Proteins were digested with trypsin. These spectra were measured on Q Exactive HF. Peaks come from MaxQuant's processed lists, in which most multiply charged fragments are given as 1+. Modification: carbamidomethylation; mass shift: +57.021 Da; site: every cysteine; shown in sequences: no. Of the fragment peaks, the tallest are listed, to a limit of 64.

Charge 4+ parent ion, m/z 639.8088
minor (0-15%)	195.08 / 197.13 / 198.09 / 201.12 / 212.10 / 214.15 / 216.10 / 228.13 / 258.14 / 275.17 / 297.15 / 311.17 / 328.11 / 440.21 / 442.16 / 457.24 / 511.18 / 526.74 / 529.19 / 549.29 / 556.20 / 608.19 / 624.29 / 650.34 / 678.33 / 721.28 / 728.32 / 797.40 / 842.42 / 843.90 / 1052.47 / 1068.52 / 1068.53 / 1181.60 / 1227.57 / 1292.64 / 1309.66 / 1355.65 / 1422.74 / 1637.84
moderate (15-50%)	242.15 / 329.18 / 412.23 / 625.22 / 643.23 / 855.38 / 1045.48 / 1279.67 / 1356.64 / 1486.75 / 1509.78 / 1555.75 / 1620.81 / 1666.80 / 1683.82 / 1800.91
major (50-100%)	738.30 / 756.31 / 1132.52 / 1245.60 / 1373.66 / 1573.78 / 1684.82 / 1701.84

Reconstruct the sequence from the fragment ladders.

The precursor's neutral mass is 2555.206 Da, given m/z 639.8088 and charge 4+.

y ions read from the C-terminal end; the starting point is water plus a proton (19.018):
y2 275.17: +256.15 = possibly K + Q
y3 412.23: +137.06 = H
y4 549.29: +137.06 = H
y5 650.34: +101.05 = T
y6 797.40: +147.06 = F
y8 1045.48: +248.08 = possibly M(+15.99) + T
y9 1132.52: +87.04 = S
y10 1245.60: +113.08 = L/I
y11 1373.66: +128.06 = Q
y12 1486.75: +113.09 = L/I
y13 1573.78: +87.03 = S
y14 1701.84: +128.06 = Q
y15 1800.91: +99.07 = V
MH+ - last y ion: 755.30 = an open gap

b ions in order from the N-terminus, measured from a proton (1.007):
b2 212.10: +211.09 = possibly N + P
b4 442.16: +230.06 = a mass that would fit D + D
b ion 556.20: +114.04 = a mass that would fit N, or G + G
b ion 643.23: +87.03 = S
b ion 756.31: +113.08 = L/I
b ion 855.38: +99.07 = V

Sequence with mass gaps: [gap 211.09][gap 230.06][gap 114.04]SLVQSLQLS[gap 248.08]FTHH[gap 256.15]. L is written for L/I.

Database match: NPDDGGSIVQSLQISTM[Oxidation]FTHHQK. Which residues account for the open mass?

Gap 211.09 -> NP (211.096)
Gap 230.06 -> DD (230.054)
Gap 114.04 -> GG (114.043)
Gap 248.08 -> TM[Oxidation] (248.083)
Gap 256.15 -> QK (256.154)
Whole peptide: calculated 2555.207 Da, measured 2555.206.

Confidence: confident, 98%
Explained peaks: 275.17 (y2), 412.23 (y3), 549.29 (y4), 650.34 (y5), 797.40 (y6), 1045.48 (y8), 1132.52 (y9), 1245.60 (y10), 1373.66 (y11), 1486.75 (y12), 1573.78 (y13), 1701.84 (y14), 1800.91 (y15), 212.10 (b2), 442.16 (b4), 556.20 (b6), 643.23 (b7), 756.31 (b8), 855.38 (b9), 258.14 (y2-NH3), 1068.52 (y9-CH4SO), 1181.60 (y10-CH4SO), 1309.66 (y11-CH4SO), 1355.65 (y11-H2O), 1356.64 (y11-NH3), 678.33 (y11-H2O(2+)), 1509.78 (y13-CH4SO), 1555.75 (y13-H2O), 1637.84 (y14-CH4SO), 1683.82 (y14-H2O), 1684.82 (y14-NH3), 842.42 (y14-H2O(2+)), 195.08 (b2-NH3), 625.22 (b7-H2O), 738.30 (b8-H2O), 1052.47 (b11-H2O), 728.32 (a8), 198.09 (internal QS-H2O), 201.12 (internal SI), 214.15 (internal LQ-CO), 216.10 (internal QS), 228.13 (internal VQ), 242.15 (internal LQ), 311.17 (internal QSL-H2O), 328.11 (internal PDD), 329.18 (internal QSL), 457.24 (internal QSLQ), 529.19 (internal PDDGGS)